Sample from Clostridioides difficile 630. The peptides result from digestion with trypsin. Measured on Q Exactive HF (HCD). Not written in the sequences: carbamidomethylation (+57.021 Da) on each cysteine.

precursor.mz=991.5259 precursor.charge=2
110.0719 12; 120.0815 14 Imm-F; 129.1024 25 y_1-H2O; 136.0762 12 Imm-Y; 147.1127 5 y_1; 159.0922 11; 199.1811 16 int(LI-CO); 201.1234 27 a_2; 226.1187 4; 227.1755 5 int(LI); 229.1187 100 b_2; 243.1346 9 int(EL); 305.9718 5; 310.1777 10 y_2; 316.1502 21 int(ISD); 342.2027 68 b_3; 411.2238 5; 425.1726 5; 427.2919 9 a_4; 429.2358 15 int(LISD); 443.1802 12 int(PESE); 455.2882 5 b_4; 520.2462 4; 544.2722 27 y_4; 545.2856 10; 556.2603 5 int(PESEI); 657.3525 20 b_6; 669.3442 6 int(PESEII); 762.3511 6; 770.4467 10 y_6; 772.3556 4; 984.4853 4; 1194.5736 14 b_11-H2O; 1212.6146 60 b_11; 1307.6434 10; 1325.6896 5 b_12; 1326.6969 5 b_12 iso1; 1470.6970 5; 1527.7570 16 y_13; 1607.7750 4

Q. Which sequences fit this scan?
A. VELISDLPESEIISFYK
Est. probability: 0.99
Lower-ranked matches: n/a

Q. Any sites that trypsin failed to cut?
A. No missed sites.